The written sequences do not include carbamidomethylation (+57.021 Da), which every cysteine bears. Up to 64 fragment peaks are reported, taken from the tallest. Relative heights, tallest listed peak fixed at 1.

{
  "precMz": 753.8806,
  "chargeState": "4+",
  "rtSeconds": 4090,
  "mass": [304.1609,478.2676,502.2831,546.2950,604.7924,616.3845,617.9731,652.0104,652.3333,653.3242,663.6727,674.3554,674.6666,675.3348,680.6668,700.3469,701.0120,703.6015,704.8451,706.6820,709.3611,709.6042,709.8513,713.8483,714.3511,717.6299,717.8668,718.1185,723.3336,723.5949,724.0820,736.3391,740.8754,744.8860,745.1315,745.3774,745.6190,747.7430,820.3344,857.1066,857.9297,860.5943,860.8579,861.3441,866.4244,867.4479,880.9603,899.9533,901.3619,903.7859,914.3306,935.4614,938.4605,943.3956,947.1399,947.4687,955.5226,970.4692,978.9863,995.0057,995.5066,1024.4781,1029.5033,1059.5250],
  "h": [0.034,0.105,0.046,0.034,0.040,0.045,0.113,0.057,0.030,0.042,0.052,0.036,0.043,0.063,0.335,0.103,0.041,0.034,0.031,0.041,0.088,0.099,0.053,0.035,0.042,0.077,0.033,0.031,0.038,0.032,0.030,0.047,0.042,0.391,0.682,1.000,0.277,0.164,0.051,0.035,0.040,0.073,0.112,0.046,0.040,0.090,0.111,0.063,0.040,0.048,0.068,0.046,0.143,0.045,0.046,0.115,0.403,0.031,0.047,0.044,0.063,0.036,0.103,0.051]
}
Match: RM(+15.99)APTPIPTRSPSDSSTASTPIAEQIER
Probability: 0.90
Modifications: oxidation on M2
Elemental formula: C125H210N38O46S
Calculated monoisotopic mass: 3011.4982 Da
Share of listed intensity explained: 32%
Cleavages seen: 8 of 27
Protein: Drebrin (Dbn1, Q9QXS6)
Location: 375-402
Species: Mus musculus
Order not shown by the fragments: R1-R10, S11-T17, P21-I22, E24-I26, E27-R28
Labelled peaks: 304.1609 y2 | 478.2676 y8^2 | 652.3333 b6-H2O | 674.3554 y5 | 745.3774 y6 | 899.9533 b17^2 | 903.7859 b26^3 | 935.4614 b18^2 | 938.4605 y18^2 | 955.5226 y8 | 970.4692 b19-NH3^2 | 978.9863 b19^2 | 1029.5033 b20^2

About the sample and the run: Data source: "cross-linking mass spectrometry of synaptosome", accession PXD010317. Sample origin: Mus musculus. Cleavage enzyme: trypsin. The instrument in this experiment was LTQ Orbitrap Elite; ions were fragmented by CID.